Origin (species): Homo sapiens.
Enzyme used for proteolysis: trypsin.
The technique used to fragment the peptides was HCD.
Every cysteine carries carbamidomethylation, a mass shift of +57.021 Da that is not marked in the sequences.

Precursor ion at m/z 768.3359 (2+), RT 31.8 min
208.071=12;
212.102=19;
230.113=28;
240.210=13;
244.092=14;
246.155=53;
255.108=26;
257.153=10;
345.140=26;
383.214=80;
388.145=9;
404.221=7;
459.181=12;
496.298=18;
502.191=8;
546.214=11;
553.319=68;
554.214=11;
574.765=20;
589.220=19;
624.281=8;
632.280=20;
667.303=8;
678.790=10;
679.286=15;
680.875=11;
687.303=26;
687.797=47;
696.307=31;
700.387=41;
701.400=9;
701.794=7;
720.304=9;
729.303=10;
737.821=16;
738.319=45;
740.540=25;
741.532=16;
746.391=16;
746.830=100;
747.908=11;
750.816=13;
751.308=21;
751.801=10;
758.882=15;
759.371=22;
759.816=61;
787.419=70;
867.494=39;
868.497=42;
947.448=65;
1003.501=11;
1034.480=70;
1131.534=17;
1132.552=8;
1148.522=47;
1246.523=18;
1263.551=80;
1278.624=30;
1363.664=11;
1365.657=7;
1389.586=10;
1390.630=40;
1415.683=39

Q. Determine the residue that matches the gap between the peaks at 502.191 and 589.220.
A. It works out to 87.029, which fits serine (S) (residue mass 87.032).

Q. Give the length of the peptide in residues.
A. Peptide length = 13 residues.

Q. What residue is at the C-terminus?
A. Arginine, i.e. R.

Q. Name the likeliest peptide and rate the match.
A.
- (+43.01)-TQDNSCSFGLHAR - very strong

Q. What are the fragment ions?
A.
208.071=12 [?];
212.102=19 [?];
230.113=28 [?];
240.210=13 [?];
244.092=14 [int(QD)];
246.155=53 [y2];
255.108=26 [b2-H2O];
257.153=10 [?];
345.140=26 [?];
383.214=80 [y3];
388.145=9 [b3];
404.221=7 [?];
459.181=12 [?];
496.298=18 [y4];
502.191=8 [b4];
546.214=11 [?];
553.319=68 [y5];
554.214=11 [?];
574.765=20 [y10++];
589.220=19 [b5];
624.281=8 [?];
632.280=20 [y11++];
667.303=8 [?];
678.790=10 [?];
679.286=15 [?];
680.875=11 [?];
687.303=26 [y12-H2O++];
687.797=47 [y12-NH3++];
696.307=31 [y12++];
700.387=41 [y6];
701.400=9 [?];
701.794=7 [?];
720.304=9 [?];
729.303=10 [?];
737.821=16 [?];
738.319=45 [?];
740.540=25 [?];
741.532=16 [?];
746.391=16 [?];
746.830=100 [?];
747.908=11 [?];
750.816=13 [?];
751.308=21 [?];
751.801=10 [?];
758.882=15 [?];
759.371=22 [?];
759.816=61 [parent-NH3++];
787.419=70 [y7];
867.494=39 [?];
868.497=42 [?];
947.448=65 [y8];
1003.501=11 [?];
1034.480=70 [y9];
1131.534=17 [?];
1132.552=8 [?];
1148.522=47 [y10];
1246.523=18 [y11-NH3];
1263.551=80 [y11];
1278.624=30 [?];
1363.664=11 [?];
1365.657=7 [?];
1389.586=10 [?];
1390.630=40 [?];
1415.683=39 [?]

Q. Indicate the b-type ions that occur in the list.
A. b3, b4 and b5.

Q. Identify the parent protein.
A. Suppressor of tumorigenicity 14 protein (ST14, Q9Y5Y6), residues 209 to 221.